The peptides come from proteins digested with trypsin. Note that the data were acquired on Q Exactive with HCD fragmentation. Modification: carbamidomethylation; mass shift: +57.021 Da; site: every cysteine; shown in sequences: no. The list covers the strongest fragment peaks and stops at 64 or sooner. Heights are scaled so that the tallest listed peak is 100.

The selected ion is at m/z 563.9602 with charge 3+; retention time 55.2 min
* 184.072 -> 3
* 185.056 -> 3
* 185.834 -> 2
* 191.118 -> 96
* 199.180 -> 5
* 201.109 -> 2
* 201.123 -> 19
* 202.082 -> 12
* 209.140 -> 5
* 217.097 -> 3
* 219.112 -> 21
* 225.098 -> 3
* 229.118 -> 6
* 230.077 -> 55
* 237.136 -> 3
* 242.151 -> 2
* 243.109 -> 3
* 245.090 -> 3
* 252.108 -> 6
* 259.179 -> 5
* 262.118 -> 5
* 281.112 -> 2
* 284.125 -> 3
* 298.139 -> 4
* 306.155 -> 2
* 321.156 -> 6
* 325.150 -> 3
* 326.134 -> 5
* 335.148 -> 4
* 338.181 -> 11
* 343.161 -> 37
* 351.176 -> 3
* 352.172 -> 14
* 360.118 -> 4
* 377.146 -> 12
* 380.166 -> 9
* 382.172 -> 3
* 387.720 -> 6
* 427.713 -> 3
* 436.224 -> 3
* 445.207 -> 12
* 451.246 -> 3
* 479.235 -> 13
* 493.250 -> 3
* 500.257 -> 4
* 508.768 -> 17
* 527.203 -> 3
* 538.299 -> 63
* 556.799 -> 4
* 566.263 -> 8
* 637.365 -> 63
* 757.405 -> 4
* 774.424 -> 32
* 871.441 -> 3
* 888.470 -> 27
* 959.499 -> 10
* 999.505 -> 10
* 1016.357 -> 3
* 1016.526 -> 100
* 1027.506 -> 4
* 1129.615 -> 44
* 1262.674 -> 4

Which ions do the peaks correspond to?
338.181 is y2 | 538.299 is y4 | 637.365 is y5 | 774.424 is y6 | 387.720 is y6^2 | 888.470 is y7 | 959.499 is y8 | 1016.526 is y9 | 508.768 is y9^2 | 1129.615 is y10 | 219.112 is b2 | 321.156 is y2-17 | 757.405 is y6-17 | 871.441 is y7-17 | 436.224 is y7-17^2 | 999.505 is y9-17 | 500.257 is y9-17^2 | 556.799 is y10-17^2 | 191.118 is a2 | 201.123 is SL internal | 202.082 is ND-28 internal | 209.140 is HV-28 internal | 229.118 is DL internal | 230.077 is ND internal | 237.136 is HV internal | 242.151 is LGA internal | 243.109 is GAN internal | 252.108 is NH internal | 262.118 is FN internal | 343.161 is NDL internal | 351.176 is NHV internal | 377.146 is FND internal | 380.166 is GANH internal

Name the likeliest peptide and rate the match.
AFNDLLGANHVSLYR
Posterior probability: 0.99

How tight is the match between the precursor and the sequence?
The expected m/z is 563.9618, making the error -2.8 ppm.

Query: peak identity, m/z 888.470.
m/z 888.470 is assigned as y7, that is, the last 7 residues (NHVSLYR), charge 1+.

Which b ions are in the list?
b2.

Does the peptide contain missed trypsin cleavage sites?
No, none.